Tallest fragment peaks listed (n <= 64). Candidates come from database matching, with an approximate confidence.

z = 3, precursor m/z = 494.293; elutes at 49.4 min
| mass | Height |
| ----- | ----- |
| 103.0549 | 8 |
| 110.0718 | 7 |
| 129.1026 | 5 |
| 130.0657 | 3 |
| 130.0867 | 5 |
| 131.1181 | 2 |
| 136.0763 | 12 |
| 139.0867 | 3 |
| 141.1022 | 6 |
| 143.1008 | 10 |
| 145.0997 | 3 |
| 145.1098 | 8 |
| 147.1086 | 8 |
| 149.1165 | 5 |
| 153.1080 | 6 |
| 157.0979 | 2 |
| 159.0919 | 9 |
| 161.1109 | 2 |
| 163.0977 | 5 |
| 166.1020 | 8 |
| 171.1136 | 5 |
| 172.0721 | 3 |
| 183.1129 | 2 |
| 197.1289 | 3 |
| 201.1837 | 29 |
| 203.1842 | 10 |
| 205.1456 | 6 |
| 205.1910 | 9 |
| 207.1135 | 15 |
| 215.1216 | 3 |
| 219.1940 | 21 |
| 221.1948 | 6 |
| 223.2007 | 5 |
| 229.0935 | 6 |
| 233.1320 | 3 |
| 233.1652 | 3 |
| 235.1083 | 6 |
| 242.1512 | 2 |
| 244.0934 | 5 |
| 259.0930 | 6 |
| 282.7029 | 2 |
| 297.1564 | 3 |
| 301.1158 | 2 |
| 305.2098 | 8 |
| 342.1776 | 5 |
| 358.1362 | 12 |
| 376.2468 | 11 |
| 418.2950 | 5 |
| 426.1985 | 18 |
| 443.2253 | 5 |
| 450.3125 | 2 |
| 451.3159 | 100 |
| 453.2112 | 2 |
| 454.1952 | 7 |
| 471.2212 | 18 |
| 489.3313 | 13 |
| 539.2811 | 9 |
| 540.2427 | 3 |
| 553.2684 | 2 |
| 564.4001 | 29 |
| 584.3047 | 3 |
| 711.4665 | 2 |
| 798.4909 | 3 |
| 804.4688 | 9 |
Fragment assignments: {"451.32": "y1", "564.40": "y2", "282.70": "y2^2", "711.47": "y3", "798.49": "y4", "171.11": "b2", "342.18": "b4", "471.22": "b5", "584.30": "b6", "453.21": "b5-18", "454.20": "b5-17", "443.23": "a5", "229.09": "int GGN", "301.12": "int GNE", "358.14": "int GGNE", "305.21": "cleaved tag"}
Interpretation: LGGNEIVSFLK(+304.21), probability 0.99
Mods: an iTRAQ 8-plex tag on K11; Monoisotopic mass: 1479.8604 Da; Intensity explained: 39%; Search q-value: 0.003; Neutral mass: 1479.857 Da; Order not shown by the fragments: L1-G2, G3-N4

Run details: For digestion, trypsin was used. What were the spectra measured on? Q Exactive.